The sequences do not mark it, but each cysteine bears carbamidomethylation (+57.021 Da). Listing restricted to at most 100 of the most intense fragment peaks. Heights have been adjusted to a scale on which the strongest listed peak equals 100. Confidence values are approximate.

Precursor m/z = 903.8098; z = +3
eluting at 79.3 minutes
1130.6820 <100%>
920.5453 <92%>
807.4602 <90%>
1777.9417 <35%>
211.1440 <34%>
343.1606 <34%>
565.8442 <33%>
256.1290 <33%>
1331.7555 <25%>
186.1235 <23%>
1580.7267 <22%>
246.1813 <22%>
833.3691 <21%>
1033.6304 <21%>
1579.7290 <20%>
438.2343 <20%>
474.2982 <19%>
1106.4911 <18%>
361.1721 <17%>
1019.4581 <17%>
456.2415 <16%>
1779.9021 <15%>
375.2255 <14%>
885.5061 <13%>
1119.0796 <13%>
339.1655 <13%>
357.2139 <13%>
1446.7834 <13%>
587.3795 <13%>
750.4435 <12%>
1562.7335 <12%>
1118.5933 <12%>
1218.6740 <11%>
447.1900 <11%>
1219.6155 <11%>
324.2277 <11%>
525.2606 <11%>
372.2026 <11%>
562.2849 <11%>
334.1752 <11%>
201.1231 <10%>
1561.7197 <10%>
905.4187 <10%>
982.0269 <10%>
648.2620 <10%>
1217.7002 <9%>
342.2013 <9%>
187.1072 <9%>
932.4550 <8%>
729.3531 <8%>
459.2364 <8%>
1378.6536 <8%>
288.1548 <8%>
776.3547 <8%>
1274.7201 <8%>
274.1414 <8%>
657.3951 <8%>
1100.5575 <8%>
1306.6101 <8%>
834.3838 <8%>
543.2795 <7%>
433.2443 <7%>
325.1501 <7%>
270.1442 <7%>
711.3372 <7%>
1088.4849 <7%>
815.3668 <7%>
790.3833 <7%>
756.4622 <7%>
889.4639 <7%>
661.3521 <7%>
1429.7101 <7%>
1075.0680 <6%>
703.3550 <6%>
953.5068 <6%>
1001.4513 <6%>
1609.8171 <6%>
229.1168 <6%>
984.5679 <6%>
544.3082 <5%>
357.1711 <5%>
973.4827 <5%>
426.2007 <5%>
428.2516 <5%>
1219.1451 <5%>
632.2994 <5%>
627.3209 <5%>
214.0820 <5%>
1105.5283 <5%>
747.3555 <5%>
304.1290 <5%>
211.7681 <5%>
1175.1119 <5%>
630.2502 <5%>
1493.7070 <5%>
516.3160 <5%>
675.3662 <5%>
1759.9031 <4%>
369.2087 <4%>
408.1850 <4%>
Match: SSVSLSWGKPAYDGGSPIIGYLVEVK
Match confidence: firm
PTMs: none
Elemental formula: C125H193N29O38
Precursor error: +0.5 ppm
Explained intensity: 72%
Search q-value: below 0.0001
Protein: Titin (Ttn, A2ASS6)
Residues: 21392-21417
Ions assigned:
y2: 246.1813
y3: 375.2255
y4: 474.2982
y5: 587.3795
y6: 750.4435
y7: 807.4602
y8: 920.5453
y9: 1033.6304
y10: 1130.6820
y10^2+: 565.8442
y11: 1217.7002
y12: 1274.7201
y13: 1331.7555
y14: 1446.7834
y15: 1609.8171
y17: 1777.9417
y17^2+: 889.4639
y18^2+: 953.5068
y19^2+: 982.0269
y20^2+: 1075.0680
y21^2+: 1118.5933
y22^2+: 1175.1119
b3: 274.1414
b4: 361.1721
b7: 747.3555
b11: 1100.5575
b13: 1378.6536
b16: 1579.7290
b16^2+: 790.3833
y3-H2O: 357.2139
y17-H2O: 1759.9031
b3-H2O: 256.1290
b4-H2O: 343.1606
b5-H2O: 456.2415
b6-H2O: 543.2795
b7-H2O: 729.3531
b16-H2O: 1561.7197
b16-NH3: 1562.7335
internal GK: 186.1235
internal SV: 187.1072
internal SL: 201.1231
internal PI: 211.1440
internal VE: 229.1168
internal SLS-H2O: 270.1442
internal SLS: 288.1548
internal PII: 324.2277
internal IGY: 334.1752
internal LVE: 342.2013
internal WGK: 372.2026
internal GYLV: 433.2443
internal PAYD: 447.1900
internal SWGK: 459.2364
internal PIIGYL: 657.3951
b16 13C: 1580.7267

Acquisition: The sample under study is from Mus musculus. Digested with trypsin. These are HCD spectra acquired on Q Exactive HF.